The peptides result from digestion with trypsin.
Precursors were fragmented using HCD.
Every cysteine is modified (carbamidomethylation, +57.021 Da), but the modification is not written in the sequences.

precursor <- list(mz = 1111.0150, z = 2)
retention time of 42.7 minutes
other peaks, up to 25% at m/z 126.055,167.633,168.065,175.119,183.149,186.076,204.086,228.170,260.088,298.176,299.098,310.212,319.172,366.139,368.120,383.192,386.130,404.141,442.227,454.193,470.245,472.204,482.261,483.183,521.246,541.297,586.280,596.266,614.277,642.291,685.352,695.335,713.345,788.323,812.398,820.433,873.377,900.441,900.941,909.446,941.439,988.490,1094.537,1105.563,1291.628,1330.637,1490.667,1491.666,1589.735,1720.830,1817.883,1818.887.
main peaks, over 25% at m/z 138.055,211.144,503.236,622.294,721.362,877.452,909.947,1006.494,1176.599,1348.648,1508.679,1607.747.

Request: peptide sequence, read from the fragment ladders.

Given a precursor m/z of 1111.0150 and a charge of 2+, the neutral mass equals 2220.015 Da.

Reading from the C-terminal end, the y series starts at water plus a proton (19.018):
y1 175.119: +156.101 = R
y3 319.172: +144.053 = a gap that may be G + S (this step gives no order)
y ion 521.246: +202.074 = a gap that may be A + M, or D + S (this step gives no order)
y ion 622.294: +101.048 = T
y ion 721.362: +99.068 = V
y ion 820.433: +99.071 = V
y ion 877.452: +57.019 = G
y ion 1006.494: +129.042 = E
y ion 1105.563: +99.069 = V
y ion 1176.599: +71.036 = A
y ion 1291.628: +115.029 = D
y ion 1348.648: +57.020 = G
y ion 1508.679: +160.031 = C(+57.02)
y ion 1607.747: +99.068 = V
y ion 1720.830: +113.083 = L/I
y ion 1817.883: +97.053 = P
MH+ exceeds the last y ion by 403.14, corresponding to a gap that this step does not resolve

We read the b series from the N-terminus, starting from a proton (1.007):
b ion 260.088: +259.081 = a gap that may be C(+57.02) + V, or M + Q (this step gives no order)
b ion 404.141: +144.053 = a gap that may be G + S (this step gives no order)
b ion 614.277: +210.136 = a gap that may be L/I + P (this step gives no order)
b ion 713.345: +99.068 = V
b ion 873.377: +160.032 = C(+57.02)

These singly charged ions give only part of the sequence: <259.081><144.053>PLVCGDAVEGVVT<202.074><144.053>R. Leu and Ile weigh the same, so both are written L.

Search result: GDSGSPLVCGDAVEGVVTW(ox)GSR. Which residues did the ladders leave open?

259.081 = GDS (calculated 259.080)
144.053 = GS (calculated 144.053)
202.074 = W(ox) (calculated 202.074)
144.053 = GS (calculated 144.053)
Whole peptide: calculated 2220.012 Da, measured 2220.015.

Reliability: probable
Fragment assignments: y1 at 175.12 | internal PL-CO at 183.15 | internal PL at 211.14 | b3 at 260.09 | internal SPL at 298.18 | b4-H2O at 299.10 | internal PLV at 310.21 | y3 at 319.17 | b5-H2O at 386.13 | b5 at 404.14 | internal PLVC at 470.25 | b6-H2O at 483.18 | y4-H2O at 503.24 | y4 at 521.25 | a7 at 586.28 | b7-H2O at 596.27 | b7 at 614.28 | y5 at 622.29 | internal PLVCGD at 642.29 | a8 at 685.35 | b8-H2O at 695.34 | b8 at 713.35 | y6 at 721.36 | y7 at 820.43 | b9 at 873.38 | y8 at 877.45 | y17-H2O 2+ at 900.44 | y17-H2O 2+ 13C at 900.94 | y17 2+ at 909.45 | y17 2+ 13C at 909.95 | y9-H2O at 988.49 | y9 at 1006.49 | y10 at 1105.56 | y11 at 1176.60 | y12 at 1291.63 | y13-H2O at 1330.64 | y13 at 1348.65 | y14-H2O at 1490.67 | y14-H2O 13C at 1491.67 | y14 at 1508.68 | y15-H2O at 1589.74 | y15 at 1607.75 | y16 at 1720.83 | y17 at 1817.88 | y17 13C at 1818.89